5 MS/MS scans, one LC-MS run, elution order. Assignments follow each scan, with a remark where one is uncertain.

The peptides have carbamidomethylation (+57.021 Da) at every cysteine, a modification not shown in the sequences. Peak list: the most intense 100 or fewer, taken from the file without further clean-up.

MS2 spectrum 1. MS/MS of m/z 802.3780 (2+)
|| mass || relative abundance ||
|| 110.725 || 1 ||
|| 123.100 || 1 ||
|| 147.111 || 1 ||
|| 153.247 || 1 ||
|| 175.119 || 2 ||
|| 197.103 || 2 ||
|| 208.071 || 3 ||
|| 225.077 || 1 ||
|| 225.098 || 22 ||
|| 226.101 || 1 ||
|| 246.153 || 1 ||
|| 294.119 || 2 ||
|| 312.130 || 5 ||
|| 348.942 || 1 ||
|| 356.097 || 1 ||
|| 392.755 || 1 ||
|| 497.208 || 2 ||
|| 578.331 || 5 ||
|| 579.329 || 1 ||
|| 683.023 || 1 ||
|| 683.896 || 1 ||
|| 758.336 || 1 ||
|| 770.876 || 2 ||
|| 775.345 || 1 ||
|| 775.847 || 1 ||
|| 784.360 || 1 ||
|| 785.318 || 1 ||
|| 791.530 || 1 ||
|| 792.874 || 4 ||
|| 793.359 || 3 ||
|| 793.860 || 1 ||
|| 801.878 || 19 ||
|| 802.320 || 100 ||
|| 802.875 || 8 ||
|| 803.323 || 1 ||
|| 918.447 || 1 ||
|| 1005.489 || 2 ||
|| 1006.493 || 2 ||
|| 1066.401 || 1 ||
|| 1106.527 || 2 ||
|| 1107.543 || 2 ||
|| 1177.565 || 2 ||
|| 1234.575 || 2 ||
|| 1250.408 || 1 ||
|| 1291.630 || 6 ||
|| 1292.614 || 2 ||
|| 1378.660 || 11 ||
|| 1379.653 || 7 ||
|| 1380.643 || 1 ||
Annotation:
175.119 y1
918.447 y8
1005.489 y9
1106.527 y10
1177.565 y11
1234.575 y12
1291.630 y13
1378.660 y14
225.098 b2
312.130 b3
497.208 b6
294.119 b3-H2O
197.103 a2
792.874 prec-H2O(2+)
793.359 prec-NH3(2+)
801.878 prec(2+)
226.101 b2 isotope
793.860 prec-NH3(2+) isotope
1006.493 y9 isotope
1379.653 y14 isotope
Likeliest peptide: SHSGGATSSEQLNATR as its M+1 isotope 0.90
Observed mass: 1602.741 Da (M+1 peak)

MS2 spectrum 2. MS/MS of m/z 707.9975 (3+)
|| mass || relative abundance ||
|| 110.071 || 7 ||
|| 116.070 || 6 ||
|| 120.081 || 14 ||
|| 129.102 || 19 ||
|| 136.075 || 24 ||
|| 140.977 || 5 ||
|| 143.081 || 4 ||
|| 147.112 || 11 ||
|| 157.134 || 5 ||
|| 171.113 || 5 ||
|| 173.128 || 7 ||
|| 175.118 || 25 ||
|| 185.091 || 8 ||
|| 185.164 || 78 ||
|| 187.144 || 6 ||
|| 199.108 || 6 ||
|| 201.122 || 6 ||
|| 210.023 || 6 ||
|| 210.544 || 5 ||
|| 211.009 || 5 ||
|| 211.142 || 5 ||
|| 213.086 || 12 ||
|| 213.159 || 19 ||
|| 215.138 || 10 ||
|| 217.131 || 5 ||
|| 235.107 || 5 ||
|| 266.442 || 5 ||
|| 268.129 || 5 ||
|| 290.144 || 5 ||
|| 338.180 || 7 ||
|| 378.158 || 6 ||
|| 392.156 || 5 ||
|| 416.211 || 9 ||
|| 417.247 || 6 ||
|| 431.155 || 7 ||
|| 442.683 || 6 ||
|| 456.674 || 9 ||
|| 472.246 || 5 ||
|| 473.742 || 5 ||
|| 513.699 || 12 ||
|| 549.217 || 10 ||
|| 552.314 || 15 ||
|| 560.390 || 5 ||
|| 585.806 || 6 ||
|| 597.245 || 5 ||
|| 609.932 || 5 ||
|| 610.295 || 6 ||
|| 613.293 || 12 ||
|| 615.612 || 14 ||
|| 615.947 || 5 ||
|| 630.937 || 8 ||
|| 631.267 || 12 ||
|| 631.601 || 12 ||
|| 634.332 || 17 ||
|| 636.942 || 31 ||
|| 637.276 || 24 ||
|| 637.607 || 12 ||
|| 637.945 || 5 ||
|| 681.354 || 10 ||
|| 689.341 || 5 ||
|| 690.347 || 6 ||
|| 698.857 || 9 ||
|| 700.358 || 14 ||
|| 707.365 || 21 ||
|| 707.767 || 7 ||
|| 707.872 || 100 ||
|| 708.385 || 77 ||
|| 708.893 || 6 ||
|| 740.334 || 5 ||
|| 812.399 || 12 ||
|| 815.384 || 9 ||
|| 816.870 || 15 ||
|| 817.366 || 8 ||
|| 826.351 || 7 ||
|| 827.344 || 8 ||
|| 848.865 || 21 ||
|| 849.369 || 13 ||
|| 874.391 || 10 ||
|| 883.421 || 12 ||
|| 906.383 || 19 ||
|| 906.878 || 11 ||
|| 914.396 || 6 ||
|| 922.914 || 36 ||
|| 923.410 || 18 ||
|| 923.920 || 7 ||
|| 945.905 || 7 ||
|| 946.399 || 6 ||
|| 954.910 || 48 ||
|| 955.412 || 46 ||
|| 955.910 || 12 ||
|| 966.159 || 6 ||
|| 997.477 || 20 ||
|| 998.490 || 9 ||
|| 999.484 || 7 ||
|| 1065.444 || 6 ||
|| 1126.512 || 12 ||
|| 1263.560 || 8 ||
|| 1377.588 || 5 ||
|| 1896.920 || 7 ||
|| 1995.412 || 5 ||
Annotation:
175.118 y1
338.180 y2
552.314 y4
681.354 y5
812.399 y6
883.421 y7
997.477 y8
1126.512 y9
1263.560 y10
848.865 y14(2+)
906.383 y15(2+)
954.910 y16(2+)
636.942 y16(3+)
213.159 b2
816.870 y14-CH4SO(2+)
874.391 y15-CH4SO(2+)
922.914 y16-CH4SO(2+)
945.905 y16-H2O(2+)
827.344 b15-NH3(2+)
185.164 a2
431.155 internal-PDAM[Oxidation]
110.071 Imm-H
136.075 Imm-Y
637.276 y16(3+) isotope
637.607 y16(3+) 2nd isotope
637.945 y16(3+) 3rd isotope
817.366 y14-CH4SO(2+) isotope
849.369 y14(2+) isotope
906.878 y15(2+) isotope
923.410 y16-CH4SO(2+) isotope
923.920 y16-CH4SO(2+) 2nd isotope
946.399 y16-H2O(2+) isotope
955.412 y16(2+) isotope
955.910 y16(2+) 2nd isotope
Likeliest peptide: VIPDAM[Oxidation]TNHENAMETLYR as its M+1 isotope 0.98
Observed mass: 2120.971 Da (M+1 peak)

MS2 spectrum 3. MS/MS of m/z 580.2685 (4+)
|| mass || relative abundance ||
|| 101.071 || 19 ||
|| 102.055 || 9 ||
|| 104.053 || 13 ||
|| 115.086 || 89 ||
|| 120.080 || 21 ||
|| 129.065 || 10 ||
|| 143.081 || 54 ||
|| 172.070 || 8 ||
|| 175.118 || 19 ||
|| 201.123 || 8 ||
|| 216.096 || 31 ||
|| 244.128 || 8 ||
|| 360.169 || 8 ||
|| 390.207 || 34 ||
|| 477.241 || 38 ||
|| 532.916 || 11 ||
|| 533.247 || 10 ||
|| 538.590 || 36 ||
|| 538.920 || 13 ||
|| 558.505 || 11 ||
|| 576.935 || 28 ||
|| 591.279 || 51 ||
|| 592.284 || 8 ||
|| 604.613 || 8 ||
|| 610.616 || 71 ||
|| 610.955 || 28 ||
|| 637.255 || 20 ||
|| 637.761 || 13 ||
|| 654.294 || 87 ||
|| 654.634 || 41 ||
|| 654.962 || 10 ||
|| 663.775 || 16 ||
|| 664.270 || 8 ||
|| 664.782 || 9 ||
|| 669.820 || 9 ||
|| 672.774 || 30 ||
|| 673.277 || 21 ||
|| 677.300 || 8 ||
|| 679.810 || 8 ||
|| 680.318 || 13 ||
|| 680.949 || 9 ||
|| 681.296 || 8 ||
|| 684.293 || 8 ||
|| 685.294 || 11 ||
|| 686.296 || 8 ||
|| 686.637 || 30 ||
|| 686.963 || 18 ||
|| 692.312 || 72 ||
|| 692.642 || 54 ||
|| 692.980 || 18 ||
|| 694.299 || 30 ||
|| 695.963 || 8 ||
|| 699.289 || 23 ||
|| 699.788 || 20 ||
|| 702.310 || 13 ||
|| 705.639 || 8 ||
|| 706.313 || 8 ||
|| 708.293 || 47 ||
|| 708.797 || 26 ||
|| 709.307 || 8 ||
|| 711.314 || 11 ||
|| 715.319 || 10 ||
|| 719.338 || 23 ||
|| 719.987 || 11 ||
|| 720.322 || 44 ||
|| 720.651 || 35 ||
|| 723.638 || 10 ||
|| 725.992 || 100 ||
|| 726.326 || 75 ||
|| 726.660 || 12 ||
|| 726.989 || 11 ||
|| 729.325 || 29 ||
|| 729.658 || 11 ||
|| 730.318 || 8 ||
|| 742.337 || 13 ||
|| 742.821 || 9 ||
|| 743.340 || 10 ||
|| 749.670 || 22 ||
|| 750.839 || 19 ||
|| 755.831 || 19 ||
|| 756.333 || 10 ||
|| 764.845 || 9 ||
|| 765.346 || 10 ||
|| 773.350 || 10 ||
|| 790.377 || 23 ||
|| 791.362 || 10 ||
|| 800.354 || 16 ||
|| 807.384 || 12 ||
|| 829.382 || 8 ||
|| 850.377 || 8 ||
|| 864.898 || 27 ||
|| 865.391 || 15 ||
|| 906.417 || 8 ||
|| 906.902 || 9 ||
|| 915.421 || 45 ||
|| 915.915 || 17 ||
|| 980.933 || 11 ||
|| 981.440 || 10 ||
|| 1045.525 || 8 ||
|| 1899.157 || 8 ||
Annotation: none
Likeliest peptide: no peptide assigned
Observed mass: 2317.045 Da

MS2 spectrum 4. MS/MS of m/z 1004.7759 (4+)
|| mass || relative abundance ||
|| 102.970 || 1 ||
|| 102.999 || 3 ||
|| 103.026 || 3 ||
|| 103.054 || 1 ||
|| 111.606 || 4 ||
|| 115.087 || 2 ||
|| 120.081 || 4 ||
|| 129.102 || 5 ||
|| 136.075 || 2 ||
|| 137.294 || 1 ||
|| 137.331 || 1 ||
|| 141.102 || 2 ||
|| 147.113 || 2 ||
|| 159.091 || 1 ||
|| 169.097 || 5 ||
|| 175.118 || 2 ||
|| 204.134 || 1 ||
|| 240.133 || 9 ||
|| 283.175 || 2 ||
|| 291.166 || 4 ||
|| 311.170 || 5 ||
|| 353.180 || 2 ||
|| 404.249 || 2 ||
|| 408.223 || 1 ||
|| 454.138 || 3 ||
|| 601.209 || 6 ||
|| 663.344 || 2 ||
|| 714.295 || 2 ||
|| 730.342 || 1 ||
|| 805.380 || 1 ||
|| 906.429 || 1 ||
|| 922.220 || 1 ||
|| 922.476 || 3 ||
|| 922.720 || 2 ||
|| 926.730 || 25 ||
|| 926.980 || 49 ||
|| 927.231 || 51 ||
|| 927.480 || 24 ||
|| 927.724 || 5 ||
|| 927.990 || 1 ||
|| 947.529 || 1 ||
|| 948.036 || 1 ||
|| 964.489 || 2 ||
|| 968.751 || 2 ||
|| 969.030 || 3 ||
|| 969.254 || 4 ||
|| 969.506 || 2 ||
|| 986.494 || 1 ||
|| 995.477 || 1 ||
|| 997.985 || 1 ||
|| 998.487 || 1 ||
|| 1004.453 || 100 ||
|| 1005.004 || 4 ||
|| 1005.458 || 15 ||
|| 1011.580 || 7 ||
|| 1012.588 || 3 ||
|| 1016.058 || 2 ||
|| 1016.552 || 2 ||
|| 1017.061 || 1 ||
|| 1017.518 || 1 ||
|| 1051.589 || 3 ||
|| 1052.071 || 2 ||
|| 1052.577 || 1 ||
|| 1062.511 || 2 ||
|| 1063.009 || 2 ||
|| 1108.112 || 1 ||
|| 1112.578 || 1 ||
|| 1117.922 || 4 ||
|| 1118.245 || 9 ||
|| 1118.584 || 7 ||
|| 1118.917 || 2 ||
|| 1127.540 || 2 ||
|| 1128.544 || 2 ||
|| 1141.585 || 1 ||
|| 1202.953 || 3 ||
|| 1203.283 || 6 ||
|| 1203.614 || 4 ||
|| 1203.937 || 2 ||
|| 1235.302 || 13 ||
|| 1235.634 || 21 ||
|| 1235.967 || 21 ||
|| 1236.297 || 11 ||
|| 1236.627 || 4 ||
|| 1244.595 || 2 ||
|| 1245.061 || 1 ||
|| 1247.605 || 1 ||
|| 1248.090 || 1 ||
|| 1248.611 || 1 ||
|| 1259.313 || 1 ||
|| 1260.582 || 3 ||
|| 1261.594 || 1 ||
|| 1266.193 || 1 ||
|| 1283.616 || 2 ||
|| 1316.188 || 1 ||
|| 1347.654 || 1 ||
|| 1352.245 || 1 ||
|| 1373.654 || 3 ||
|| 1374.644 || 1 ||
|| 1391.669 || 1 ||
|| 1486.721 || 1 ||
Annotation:
175.118 y1
1011.580 y9
404.249 y11(3+)
947.529 y17(2+)
1016.058 y18(2+)
1051.589 y19(2+)
1108.112 y20(2+)
1117.922 y31(3+)
1141.585 y32(3+)
1202.953 y34(3+)
1235.302 y35(3+)
968.751 y37(4+)
240.133 b3
311.170 b4
408.223 b5
663.344 b8
115.087 a2
283.175 a4
353.180 internal-APPS
136.075 Imm-Y
948.036 y17(2+) isotope
1012.588 y9 isotope
1016.552 y18(2+) isotope
1017.061 y18(2+) 2nd isotope
1203.283 y34(3+) isotope
1203.614 y34(3+) 2nd isotope
1235.634 y35(3+) isotope
1235.967 y35(3+) 2nd isotope
1236.297 y35(3+) 3rd isotope
Likeliest peptide: AAPAPPSAPSTSYNATSEVLAHAIEIQEAKPEEAIAILR as its M+2 isotope 0.75 or AAPAPPSAPSTSYN[Deamidated]ATSEVLAHAIEIQEAKPEEAIAILR as its M+1 isotope 0.15
Observed mass: 4015.074 Da (M+2 peak)

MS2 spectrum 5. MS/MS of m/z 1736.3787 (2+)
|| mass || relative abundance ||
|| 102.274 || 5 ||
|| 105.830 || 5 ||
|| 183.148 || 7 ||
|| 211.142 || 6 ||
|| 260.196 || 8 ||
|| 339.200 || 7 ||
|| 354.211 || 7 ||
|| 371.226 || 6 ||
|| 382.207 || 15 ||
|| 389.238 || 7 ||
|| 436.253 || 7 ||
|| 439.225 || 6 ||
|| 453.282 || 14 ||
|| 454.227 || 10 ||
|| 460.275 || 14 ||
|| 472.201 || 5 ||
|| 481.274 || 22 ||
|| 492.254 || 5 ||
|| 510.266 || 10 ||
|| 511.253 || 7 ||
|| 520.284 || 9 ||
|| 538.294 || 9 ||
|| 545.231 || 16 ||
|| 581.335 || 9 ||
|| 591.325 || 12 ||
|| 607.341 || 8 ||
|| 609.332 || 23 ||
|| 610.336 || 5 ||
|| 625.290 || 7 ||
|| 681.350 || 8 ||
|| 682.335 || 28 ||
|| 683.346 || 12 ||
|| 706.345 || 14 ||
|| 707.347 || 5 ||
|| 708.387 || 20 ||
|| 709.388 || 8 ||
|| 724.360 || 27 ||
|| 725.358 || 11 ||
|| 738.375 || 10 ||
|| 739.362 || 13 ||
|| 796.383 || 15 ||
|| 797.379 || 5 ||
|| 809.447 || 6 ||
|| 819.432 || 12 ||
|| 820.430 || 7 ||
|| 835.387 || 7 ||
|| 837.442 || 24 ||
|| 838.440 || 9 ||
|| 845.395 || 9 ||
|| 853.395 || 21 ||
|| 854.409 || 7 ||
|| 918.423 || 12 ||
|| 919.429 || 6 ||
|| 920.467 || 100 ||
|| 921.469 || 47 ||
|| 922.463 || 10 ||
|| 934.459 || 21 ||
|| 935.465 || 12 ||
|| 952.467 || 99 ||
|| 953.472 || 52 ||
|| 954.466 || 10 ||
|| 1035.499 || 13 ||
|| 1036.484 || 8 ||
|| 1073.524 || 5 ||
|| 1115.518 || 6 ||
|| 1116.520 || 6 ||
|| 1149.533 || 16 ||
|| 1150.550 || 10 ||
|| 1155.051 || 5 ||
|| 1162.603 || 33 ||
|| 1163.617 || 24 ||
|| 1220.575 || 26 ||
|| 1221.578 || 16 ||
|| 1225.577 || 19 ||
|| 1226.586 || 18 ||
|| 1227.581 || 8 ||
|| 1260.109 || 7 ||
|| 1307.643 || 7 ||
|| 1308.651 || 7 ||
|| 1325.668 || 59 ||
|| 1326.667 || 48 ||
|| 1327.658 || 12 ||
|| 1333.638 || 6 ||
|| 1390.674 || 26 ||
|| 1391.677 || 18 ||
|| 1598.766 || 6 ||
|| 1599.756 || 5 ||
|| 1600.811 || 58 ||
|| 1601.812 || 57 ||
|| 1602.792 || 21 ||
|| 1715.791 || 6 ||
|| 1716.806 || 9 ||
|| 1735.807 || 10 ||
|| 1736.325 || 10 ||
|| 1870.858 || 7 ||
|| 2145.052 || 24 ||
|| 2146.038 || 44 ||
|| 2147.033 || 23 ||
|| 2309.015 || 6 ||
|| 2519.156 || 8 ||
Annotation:
260.196 y2
389.238 y3
460.275 y4
607.341 y5
708.387 y6
920.467 y8
1035.499 y9
1149.533 y10
1220.575 y11
1390.674 y13
1600.811 y15
2145.052 y21
481.274 b6
538.294 b7
609.332 b8
724.360 b9
837.442 b10
952.467 b11
1162.603 b13
1325.668 b14
371.226 y3-H2O
520.284 b7-H2O
591.325 b8-H2O
706.345 b9-H2O
819.432 b10-H2O
934.459 b11-H2O
1307.643 b14-H2O
453.282 a6
581.335 a8
809.447 a10
183.148 internal-PL-CO
211.142 internal-PL
339.200 internal-PLGA
454.227 internal-PLGAD
545.231 internal-PGGAFD
610.336 b8 isotope
707.347 b9-H2O isotope
709.388 y6 isotope
725.358 b9 isotope
820.430 b10-H2O isotope
838.440 b10 isotope
921.469 y8 isotope
935.465 b11-H2O isotope
953.472 b11 isotope
1221.578 y11 isotope
1308.651 b14-H2O isotope
1326.667 b14 isotope
1327.658 b14 2nd isotope
1391.677 y13 isotope
1601.812 y15 isotope
2146.038 y21 isotope
2147.033 y21 2nd isotope
Likeliest peptide: VGGGPLGADLDPIYPGGAFDPLGLANDPDTFAELK as its M+2 isotope 0.90
Observed mass: 3470.743 Da (M+2 peak)

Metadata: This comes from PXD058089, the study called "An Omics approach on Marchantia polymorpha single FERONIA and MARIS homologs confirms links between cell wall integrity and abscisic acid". Biological source: Marchantia polymorpha. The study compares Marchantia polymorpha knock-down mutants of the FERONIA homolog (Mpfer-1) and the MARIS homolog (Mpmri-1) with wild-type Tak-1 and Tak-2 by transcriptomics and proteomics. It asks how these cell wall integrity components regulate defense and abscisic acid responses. The sample: run type: fraction series; material: thallus with rhizoids; pooled conditions: Tak-1, Tak-2, Mpfer-1, Mpmri-1; extract: strong cation exchange fractionation; fraction: SCX fraction 7. Digested with trypsin. Fragmentation: HCD; instrument: Q Exactive Plus.